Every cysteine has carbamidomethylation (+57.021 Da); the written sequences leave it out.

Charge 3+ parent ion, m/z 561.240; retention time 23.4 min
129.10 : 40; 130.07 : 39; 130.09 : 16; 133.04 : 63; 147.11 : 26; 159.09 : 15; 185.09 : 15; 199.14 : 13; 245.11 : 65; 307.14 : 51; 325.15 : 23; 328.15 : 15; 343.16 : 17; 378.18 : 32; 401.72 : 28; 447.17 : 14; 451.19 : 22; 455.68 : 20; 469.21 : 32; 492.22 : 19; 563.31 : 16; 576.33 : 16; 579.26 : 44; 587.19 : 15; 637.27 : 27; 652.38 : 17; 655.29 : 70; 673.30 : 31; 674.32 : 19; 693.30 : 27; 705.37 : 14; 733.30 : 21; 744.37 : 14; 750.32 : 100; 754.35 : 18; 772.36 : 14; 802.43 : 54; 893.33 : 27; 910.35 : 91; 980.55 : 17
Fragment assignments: y1-H2O = 129.10, y1-NH3 = 130.09, imm(C(cam)) = 133.04, y1 = 147.11, imm(W) = 159.09, b2 = 185.09, y2 = 307.14, b4-H2O = 325.15, b4 = 343.16, y3 = 378.18, y8-NH3++ = 447.17, y8++ = 455.68, y4 = 492.22, y5 = 579.26, b7-H2O = 655.29, b7 = 673.30, y6 = 693.30, y7-NH3 = 733.30, a8 = 744.37, y7 = 750.32, b8-H2O = 754.35, b8 = 772.36, y8-NH3 = 893.33, y8 = 910.35
Proposed peptide: PSGTWSGVCGNSNACK
Probability: 99%
PTMs: only the fixed ones; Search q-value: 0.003; Observed mass: 1680.698 Da; Stretches of unproven order: P1-S2, G3-T4, W5-G7

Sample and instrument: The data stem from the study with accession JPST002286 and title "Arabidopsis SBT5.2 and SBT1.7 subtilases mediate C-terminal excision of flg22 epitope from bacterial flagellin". Recorded for this sample: organism: Arabidopsis thaliana; strain: Columbia; material: submerged culture medium; genotype: wild type; medium: B5 liquid medium with 1% sucrose; extract: Lys-C/trypsin digest. Proteolysis: trypsin. Spectra were recorded on Q Exactive using HCD fragmentation.